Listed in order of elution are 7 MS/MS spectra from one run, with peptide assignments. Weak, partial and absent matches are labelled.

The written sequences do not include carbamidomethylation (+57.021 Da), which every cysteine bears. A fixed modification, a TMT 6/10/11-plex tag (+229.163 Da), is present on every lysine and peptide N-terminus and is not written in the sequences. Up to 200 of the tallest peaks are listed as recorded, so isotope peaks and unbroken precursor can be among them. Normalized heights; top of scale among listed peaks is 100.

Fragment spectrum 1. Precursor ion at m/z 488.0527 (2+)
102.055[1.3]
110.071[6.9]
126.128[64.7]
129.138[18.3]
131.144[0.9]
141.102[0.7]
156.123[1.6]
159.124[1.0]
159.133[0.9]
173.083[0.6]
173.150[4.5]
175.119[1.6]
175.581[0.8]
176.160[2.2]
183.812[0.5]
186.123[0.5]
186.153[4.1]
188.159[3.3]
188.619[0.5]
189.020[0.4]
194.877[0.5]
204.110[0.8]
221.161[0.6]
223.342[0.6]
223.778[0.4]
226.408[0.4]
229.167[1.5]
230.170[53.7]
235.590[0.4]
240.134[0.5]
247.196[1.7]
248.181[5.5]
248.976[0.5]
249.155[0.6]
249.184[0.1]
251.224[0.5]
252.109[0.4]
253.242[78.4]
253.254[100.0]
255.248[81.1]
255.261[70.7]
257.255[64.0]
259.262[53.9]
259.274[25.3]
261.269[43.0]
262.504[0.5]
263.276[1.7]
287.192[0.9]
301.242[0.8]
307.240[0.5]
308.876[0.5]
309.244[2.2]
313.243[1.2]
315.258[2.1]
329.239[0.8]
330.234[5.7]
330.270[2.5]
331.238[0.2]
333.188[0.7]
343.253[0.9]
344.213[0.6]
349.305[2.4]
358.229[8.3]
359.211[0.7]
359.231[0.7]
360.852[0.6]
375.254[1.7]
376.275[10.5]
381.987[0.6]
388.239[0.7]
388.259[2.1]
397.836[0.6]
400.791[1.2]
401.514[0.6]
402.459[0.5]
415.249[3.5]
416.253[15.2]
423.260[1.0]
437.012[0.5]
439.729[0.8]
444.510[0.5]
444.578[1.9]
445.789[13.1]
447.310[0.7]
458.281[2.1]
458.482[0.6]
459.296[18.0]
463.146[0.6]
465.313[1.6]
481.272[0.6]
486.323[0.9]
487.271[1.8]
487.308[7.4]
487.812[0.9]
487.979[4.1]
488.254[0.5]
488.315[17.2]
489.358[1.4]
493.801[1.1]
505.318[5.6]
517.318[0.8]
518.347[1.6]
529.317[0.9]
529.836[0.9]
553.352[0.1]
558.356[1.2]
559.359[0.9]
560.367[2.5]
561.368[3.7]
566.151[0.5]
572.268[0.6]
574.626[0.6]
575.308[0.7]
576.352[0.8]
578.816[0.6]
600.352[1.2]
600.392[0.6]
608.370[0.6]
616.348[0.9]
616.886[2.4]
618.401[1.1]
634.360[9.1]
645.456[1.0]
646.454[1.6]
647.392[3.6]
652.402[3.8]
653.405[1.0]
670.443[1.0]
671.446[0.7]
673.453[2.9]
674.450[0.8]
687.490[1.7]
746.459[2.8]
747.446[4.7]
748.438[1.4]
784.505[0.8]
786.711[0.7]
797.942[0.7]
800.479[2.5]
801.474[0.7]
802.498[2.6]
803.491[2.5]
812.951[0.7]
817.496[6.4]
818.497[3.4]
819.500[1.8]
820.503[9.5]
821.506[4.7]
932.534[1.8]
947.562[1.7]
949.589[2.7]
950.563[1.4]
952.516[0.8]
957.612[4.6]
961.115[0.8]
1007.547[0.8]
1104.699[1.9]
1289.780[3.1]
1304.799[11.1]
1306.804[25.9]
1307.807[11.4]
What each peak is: no ion series assigned
Likeliest peptide: unidentified

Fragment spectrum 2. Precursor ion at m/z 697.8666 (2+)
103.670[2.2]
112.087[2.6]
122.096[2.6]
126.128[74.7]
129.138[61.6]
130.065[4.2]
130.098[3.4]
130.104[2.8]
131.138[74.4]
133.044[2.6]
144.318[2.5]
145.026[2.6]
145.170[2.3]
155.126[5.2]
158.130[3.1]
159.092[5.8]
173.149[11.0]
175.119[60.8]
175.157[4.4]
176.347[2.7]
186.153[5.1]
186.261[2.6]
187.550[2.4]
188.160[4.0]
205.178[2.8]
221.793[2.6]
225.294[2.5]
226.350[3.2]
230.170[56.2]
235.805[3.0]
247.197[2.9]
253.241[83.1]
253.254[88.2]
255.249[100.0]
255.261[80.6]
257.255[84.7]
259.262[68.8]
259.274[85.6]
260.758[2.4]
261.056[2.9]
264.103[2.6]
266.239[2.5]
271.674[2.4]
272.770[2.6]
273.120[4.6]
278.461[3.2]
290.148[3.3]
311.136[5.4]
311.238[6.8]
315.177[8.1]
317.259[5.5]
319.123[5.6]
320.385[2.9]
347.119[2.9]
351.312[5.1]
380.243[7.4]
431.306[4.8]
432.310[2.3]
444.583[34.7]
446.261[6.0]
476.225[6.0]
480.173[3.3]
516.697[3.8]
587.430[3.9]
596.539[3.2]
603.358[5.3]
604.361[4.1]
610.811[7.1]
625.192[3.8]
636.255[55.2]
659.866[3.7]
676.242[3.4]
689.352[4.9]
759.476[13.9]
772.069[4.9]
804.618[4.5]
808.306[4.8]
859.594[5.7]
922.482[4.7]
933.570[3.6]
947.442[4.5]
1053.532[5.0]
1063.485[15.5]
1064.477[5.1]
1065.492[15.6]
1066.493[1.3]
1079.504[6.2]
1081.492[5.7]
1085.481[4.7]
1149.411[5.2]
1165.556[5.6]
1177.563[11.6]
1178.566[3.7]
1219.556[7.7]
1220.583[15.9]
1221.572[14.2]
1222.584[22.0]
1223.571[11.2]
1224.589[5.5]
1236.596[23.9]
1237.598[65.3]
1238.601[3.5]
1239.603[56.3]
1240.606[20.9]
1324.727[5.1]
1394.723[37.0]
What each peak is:
- reporter, 126.128
- reporter, 131.138
- reporter, 129.138
- y1, 175.119
- whole tag, 230.170
- y4, 636.255
- precursor, 1394.723
- b3, 759.476
- b6^2, 610.811
- y3, 476.225
- imm W, 159.092
- precursor-NH3^2, 689.352
- y6, 808.306
- y2-NH3, 273.120
- b1, 587.430
- y2, 290.148
- imm R-NH3, 112.087
- imm C(cam), 133.044
Likeliest peptide: KGDCWDR
Reliability: fairly confident
Close rivals: none close

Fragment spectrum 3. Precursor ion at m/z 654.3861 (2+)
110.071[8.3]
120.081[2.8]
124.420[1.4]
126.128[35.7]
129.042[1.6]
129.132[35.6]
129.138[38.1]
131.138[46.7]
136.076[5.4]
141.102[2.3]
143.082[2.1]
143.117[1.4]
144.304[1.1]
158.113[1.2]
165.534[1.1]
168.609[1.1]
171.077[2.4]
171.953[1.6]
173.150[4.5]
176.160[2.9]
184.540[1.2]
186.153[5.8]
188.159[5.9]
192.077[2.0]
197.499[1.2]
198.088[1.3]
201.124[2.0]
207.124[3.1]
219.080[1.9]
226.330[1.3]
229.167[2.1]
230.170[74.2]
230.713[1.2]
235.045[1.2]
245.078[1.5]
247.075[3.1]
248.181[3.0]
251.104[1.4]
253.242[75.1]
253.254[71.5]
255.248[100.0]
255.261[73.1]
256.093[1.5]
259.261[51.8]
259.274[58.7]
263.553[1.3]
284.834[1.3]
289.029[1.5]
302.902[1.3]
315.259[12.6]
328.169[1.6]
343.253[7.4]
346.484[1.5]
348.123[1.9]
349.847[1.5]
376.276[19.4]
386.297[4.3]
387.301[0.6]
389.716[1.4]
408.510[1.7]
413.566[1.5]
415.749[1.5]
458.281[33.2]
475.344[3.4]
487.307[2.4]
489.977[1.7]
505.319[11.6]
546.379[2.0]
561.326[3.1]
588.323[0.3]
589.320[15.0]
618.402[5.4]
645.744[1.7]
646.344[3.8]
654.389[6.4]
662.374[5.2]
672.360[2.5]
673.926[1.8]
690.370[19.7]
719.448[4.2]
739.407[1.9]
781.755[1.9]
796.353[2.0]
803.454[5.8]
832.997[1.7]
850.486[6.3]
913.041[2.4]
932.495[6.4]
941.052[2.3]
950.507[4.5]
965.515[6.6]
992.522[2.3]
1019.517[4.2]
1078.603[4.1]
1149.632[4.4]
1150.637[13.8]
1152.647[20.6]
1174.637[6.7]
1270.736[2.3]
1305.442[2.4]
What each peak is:
- whole tag, 230.170
- reporter, 131.138
- reporter, 129.138
- reporter, 126.128
- reporter, 129.132
- b2, 458.281
- b4, 690.370
- y1, 376.276
- b3, 589.320
- a1, 315.259
- y2, 505.319
- b1, 343.253
- y6, 965.515
- precursor^2, 654.389
- b6, 932.495
- y5, 850.486
- b5, 803.454
- y3, 618.402
- a4, 662.374
- y4, 719.448
- a3, 561.326
- b4-H2O, 672.360
- y2-H2O, 487.307
Likeliest peptide: LDMTIEK
Reliability: fairly confident
Close rivals: none close

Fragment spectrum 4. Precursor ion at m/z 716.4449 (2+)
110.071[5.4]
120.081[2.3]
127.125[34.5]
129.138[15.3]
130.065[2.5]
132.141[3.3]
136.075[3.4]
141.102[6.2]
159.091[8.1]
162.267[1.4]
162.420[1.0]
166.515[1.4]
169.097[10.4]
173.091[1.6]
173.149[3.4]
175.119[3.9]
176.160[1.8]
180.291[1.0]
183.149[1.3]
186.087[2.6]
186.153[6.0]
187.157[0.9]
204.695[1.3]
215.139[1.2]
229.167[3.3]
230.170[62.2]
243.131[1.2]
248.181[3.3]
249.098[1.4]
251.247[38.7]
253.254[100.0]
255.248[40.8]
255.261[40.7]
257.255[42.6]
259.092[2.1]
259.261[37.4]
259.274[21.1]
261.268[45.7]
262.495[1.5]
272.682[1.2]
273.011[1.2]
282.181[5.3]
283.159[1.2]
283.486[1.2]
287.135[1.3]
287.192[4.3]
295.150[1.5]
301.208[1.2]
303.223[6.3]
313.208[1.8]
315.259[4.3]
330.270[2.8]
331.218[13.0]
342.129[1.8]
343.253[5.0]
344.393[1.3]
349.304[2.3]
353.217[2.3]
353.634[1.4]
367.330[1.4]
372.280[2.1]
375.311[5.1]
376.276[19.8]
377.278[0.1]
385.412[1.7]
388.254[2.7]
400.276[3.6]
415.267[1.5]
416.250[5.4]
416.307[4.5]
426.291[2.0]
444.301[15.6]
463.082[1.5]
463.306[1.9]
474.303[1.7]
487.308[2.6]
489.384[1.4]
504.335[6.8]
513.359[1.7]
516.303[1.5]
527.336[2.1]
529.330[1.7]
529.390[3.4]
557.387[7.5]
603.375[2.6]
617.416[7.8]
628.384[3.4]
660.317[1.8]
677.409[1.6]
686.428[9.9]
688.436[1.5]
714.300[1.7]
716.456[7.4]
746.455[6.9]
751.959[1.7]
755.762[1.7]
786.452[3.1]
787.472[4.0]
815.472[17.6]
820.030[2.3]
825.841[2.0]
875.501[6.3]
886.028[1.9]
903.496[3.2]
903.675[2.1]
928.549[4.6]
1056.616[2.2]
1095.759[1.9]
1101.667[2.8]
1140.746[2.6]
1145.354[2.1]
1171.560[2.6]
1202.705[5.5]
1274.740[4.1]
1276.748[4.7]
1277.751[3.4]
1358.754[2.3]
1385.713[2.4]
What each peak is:
- whole tag, 230.170
- reporter, 127.125
- y1, 376.276
- b5, 815.472
- b2, 444.301
- reporter, 129.138
- b1, 331.218
- b4, 686.428
- y3, 617.416
- b3, 557.387
- y4, 746.455
- y2, 504.335
- y5, 875.501
- a1, 303.223
- b6, 928.549
- a2, 416.307
- a5, 787.472
- a3, 529.390
- y7, 1101.667
- y2-NH3, 487.308
- b7, 1056.616
- b2-H2O, 426.291
- y1 M+1, 377.278
Likeliest peptide: TLIEELQK
Reliability: fairly confident
Close rivals: none close

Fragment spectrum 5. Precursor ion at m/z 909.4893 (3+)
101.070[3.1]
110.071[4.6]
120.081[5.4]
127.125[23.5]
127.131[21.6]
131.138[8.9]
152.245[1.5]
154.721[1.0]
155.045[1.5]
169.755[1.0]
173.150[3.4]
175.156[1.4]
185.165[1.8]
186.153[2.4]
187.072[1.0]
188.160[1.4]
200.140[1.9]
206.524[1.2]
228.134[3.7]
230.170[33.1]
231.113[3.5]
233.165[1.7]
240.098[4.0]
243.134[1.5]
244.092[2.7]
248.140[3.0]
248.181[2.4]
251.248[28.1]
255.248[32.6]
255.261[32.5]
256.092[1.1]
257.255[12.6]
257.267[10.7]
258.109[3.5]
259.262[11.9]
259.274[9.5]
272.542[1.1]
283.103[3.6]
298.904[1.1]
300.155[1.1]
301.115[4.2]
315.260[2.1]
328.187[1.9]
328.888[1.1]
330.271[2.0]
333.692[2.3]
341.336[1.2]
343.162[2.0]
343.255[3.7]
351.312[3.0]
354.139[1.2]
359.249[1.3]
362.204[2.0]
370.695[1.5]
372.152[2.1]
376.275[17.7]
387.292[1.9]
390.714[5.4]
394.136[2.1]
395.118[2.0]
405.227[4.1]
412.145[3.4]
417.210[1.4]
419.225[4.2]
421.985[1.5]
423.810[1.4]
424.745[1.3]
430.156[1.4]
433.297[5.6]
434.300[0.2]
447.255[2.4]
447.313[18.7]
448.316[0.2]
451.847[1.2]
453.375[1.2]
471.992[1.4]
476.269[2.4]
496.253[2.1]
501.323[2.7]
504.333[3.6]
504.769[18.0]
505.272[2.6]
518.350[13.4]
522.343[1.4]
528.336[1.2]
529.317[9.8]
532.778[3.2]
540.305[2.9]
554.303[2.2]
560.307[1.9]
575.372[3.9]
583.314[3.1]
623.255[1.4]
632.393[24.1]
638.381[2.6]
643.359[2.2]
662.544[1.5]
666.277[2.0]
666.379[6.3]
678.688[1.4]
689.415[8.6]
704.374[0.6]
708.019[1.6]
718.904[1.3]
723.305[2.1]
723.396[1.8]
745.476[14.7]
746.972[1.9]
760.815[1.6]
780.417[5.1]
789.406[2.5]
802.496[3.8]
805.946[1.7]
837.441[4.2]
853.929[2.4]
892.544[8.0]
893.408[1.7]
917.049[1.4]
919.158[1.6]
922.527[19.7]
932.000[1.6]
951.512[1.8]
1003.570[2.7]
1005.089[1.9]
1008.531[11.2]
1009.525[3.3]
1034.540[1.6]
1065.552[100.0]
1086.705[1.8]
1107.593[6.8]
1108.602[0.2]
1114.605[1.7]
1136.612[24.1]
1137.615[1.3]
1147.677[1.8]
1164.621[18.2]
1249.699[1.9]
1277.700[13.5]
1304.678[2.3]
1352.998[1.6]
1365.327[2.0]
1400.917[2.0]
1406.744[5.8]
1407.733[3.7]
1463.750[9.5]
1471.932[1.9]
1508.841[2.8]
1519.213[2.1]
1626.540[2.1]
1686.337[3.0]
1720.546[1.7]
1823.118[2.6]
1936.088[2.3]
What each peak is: no ion series assigned
Likeliest peptide: none found

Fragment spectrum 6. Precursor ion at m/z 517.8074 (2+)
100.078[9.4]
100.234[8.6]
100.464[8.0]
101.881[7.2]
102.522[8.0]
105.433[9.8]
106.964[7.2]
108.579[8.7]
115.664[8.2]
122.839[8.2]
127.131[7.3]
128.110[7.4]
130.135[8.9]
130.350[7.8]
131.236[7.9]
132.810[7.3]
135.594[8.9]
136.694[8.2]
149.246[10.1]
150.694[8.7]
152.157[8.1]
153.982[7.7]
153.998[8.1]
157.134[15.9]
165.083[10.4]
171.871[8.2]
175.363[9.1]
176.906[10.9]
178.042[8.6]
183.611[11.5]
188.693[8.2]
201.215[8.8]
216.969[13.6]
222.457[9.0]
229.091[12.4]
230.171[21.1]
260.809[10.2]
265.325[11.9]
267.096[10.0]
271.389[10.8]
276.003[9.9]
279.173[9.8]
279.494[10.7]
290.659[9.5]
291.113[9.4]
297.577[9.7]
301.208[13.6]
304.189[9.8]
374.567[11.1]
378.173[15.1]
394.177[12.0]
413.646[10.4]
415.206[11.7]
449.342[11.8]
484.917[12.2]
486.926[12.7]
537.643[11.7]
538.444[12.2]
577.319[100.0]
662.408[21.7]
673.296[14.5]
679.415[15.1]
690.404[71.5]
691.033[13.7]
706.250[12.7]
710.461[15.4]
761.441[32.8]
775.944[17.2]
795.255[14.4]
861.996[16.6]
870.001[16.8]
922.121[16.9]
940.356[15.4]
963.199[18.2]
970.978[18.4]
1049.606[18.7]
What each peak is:
- b3, 577.319
- b4, 690.404
- b5, 761.441
- a4, 662.408
- whole tag, 230.171
- b1, 301.208
- reporter, 130.135
- reporter, 127.131
Likeliest peptide: AFELALAA
Reliability: doubtful
Close rivals: none close

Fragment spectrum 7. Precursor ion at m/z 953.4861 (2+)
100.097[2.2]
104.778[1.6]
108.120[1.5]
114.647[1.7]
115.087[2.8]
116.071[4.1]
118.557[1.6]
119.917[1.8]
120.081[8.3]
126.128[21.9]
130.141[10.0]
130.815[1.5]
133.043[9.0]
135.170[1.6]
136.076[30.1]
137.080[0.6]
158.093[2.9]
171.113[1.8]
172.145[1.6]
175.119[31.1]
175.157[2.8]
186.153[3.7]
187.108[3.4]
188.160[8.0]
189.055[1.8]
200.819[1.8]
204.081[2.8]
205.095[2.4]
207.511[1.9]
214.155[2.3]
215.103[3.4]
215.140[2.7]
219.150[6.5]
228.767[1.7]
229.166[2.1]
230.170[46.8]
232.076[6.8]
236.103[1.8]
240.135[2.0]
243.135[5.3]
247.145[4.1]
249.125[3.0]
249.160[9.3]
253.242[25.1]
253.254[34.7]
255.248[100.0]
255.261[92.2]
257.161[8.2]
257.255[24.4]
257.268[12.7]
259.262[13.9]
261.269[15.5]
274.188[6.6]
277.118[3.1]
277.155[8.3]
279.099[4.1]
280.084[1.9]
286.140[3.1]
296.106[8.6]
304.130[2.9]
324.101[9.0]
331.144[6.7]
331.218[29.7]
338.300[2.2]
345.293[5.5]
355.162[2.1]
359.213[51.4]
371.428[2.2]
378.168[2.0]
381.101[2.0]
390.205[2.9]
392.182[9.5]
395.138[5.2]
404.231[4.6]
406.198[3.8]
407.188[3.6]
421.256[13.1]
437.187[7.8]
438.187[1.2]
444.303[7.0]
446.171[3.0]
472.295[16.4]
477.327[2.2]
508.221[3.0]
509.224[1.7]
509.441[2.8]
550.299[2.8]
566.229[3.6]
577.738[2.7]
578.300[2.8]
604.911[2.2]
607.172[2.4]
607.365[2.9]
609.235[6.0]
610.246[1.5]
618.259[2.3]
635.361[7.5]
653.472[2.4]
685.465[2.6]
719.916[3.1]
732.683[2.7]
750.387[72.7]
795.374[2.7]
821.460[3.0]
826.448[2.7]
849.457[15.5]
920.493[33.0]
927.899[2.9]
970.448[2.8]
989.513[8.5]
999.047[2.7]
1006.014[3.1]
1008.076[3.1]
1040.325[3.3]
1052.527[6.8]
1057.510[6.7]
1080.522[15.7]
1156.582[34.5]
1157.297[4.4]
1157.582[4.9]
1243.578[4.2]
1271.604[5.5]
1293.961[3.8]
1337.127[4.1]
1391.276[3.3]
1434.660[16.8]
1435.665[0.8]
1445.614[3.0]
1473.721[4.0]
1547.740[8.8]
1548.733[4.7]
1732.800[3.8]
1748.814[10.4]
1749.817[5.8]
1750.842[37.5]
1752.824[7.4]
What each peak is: no ion series assigned
Likeliest peptide: no peptide assigned

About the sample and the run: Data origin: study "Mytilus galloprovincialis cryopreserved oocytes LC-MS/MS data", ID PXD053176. The sample originates from Mytilus galloprovincialis. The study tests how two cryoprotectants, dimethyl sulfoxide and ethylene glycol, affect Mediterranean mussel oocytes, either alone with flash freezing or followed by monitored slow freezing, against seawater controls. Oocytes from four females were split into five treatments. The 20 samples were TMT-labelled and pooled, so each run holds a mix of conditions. The sample: material: oocytes; multiplexed conditions: seawater control, DMSO 1.5 M, ethylene glycol 1.5 M, each cryoprotectant with flash freezing or monitored slow freezing; fraction: 4. Proteolysis: trypsin. Acquisition instrument: LTQ Orbitrap Elite.